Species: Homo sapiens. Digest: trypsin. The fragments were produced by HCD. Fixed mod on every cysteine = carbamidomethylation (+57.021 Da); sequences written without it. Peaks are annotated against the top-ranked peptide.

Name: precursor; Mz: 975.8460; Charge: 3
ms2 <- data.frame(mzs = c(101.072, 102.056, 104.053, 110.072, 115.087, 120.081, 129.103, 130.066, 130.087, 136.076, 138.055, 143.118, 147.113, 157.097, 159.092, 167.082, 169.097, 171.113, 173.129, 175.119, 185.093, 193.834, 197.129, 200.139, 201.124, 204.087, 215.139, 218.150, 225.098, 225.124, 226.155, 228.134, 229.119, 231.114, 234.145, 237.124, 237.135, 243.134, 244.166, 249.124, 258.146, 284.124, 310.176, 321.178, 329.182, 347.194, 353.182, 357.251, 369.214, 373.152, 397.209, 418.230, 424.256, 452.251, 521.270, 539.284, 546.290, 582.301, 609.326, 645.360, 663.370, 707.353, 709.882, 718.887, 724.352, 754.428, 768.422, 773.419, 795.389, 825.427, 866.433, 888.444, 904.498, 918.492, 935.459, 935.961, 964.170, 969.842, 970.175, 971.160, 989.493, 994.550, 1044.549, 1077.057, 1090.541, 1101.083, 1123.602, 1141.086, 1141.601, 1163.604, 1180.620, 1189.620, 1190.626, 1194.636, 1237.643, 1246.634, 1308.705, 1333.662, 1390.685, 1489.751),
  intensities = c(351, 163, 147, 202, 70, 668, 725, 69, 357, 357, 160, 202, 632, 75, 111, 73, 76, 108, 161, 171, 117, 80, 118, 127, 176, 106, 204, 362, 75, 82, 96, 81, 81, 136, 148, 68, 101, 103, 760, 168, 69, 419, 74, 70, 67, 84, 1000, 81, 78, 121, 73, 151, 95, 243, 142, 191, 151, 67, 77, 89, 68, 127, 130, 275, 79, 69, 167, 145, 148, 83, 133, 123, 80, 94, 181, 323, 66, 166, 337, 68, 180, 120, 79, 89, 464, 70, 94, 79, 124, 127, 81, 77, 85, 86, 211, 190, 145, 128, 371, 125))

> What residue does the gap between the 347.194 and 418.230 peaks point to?
The distance between the peaks is 71.036, which fits the residue mass of alanine (A), 71.037.

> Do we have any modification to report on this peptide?
Yes. Mods: cyclisation to pyroglutamate on the N-terminus.

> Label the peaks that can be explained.
147.113  y1
218.150  y2
347.194  y3
418.230  y4
546.290  y5
645.360  y6
773.419  y7
888.444  y8
989.493  y9
1090.541  y10
1189.620  y11
1246.634  y12
1333.662  y13
1390.685  y14
1489.751  y15
1044.549  y20²⁺
1101.083  y21²⁺
1237.643  y23²⁺
225.124  b2
353.182  b3
452.251  b4
539.284  b5
994.550  b8
1123.602  b9
1180.620  b10
1308.705  b11
718.887  b12²⁺
768.422  b13²⁺
918.492  b17²⁺
1077.057  b20²⁺
1141.086  b21²⁺
1190.626  b22²⁺
129.103  y1-H2O
130.087  y1-NH3
200.139  y2-H2O
201.124  y2-NH3
329.182  y3-H2O
521.270  b5-H2O
707.353  b6-H2O
582.301  b10-NH3²⁺
709.882  b12-H2O²⁺
197.129  a2
424.256  a4
969.842  precursor-H2O³⁺
970.175  precursor-NH3³⁺
157.097  internal VG
228.134  internal QV
258.146  internal GVT
101.072  Q immonium
102.056  E immonium
159.092  W immonium

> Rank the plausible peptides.
(-17.03)-QIQVSWLREGKQVGSGVTTDQVQAEAK - 0.99

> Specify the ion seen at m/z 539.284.
The identity of the m/z 539.284 peak is b5: the first 5 residues (QIQVS), charge 1+.